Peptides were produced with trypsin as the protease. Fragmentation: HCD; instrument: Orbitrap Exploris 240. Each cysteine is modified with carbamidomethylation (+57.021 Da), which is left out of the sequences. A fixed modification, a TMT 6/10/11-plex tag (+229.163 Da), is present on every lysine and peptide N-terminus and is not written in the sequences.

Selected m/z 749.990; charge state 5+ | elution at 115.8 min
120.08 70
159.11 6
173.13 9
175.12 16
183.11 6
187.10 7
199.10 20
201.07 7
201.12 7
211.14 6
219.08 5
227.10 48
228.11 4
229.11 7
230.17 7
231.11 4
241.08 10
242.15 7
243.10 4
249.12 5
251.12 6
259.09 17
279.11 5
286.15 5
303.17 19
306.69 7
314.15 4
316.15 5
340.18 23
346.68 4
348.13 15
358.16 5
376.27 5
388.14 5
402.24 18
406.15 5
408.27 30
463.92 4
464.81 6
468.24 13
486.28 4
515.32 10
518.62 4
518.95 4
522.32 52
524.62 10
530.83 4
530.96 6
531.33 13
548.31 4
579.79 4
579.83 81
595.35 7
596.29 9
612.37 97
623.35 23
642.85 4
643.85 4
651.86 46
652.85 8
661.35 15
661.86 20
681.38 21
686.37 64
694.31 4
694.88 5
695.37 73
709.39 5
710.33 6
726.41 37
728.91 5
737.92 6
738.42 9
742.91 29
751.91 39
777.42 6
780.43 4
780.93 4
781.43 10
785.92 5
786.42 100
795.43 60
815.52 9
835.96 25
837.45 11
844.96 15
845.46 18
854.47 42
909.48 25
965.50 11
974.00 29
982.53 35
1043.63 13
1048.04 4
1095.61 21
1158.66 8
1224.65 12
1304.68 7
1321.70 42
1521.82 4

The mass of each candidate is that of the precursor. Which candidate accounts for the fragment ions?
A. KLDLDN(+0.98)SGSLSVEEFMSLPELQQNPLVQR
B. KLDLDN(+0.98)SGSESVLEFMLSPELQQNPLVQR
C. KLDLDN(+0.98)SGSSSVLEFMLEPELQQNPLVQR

Option A.

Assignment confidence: 99%
Matched peaks: 120.08 is Imm-F, 159.11 is int(SV-28), 173.13 is int(SL-28), 175.12 is y1, 183.11 is int(SL-18), 187.10 is int(SV), 199.10 is int(PE-28), 201.07 is int(MS-18), 201.12 is int(SL), 211.14 is int(LP), 219.08 is int(MS), 227.10 is int(PE), 229.11 is int(LD), 230.17 is whole tag, 241.08 is int(EE-18), 242.15 is int(LQ), 243.10 is int(QN), 251.12 is int(FM-28), 259.09 is int(EE), 279.11 is int(FM), 286.15 is y2-17, 303.17 is y2, 306.69 is y5^2, 316.15 is int(SVE), 340.18 is int(LPE), 358.16 is int(VEE), 388.14 is int(EEF-18), 402.24 is y3, 406.15 is int(EEF), 408.27 is b3^2, 464.81 is b4^2, 468.24 is int(PELQ), 515.32 is y4, 522.32 is b5^2, 548.31 is y9^2, 579.83 is b6^2, 595.35 is y5-17, 596.29 is int(PELQQ), 612.37 is y5, 623.35 is b7^2, 642.85 is b8-18^2, 651.86 is b8^2, 661.35 is y11^2, 661.86 is y11^2+i, 686.37 is b9-18^2, 695.37 is b9^2, 709.39 is y6-17, 710.33 is int(PELQQN), 726.41 is y6, 742.91 is b10-18^2, 751.91 is b10^2, 786.42 is b11-18^2, 795.43 is b11^2, 815.52 is b3, 835.96 is b12-18^2, 837.45 is y7-17, 844.96 is b12^2, 845.46 is b12^2+i, 854.47 is y7, 909.48 is b13^2, 965.50 is y8-17, 974.00 is b14^2, 982.53 is y8, 1043.63 is b5, 1095.61 is y9, 1158.66 is b6, 1224.65 is y10, 1304.68 is y11-17, 1321.70 is y11, 1521.82 is y13